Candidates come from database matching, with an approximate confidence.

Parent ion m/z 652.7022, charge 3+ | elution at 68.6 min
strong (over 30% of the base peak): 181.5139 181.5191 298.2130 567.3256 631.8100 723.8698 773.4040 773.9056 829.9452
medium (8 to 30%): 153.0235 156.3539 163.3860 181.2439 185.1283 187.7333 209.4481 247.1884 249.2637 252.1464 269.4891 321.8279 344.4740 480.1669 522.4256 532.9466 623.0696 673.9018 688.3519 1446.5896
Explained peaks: y(12)++ 631.8100 | y(13)++ +L 688.3519 | y(14)++ +A 723.8698 | y(15)++ +V 773.4040 | y(16)++ +L 829.9452 | b(2) +LA 185.1283 | b(3) +L 298.2130 | y(15)++ M+1 773.9056
Interpretation: LALLVALQGFARPGSDEAK
How sure: 0.90
Calculated monoisotopic mass: 1955.0840 Da | Mass error: +0.4 ppm | Intensity explained: 45% | Bonds covered: 6 of 18 | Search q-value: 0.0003 | Protein: Uncharacterized protein (CHLRE_04g213050v5, A0A2K3DTX5) | Observed mass: 1955.085 Da | Order taken from the database: L1-A2, Q8-K19

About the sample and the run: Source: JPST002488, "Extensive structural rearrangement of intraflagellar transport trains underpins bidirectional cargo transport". The biological source of the sample is Chlamydomonas reinhardtii. Proteins were cut into peptides with trypsin. Mass spectrometer: Orbitrap Eclipse.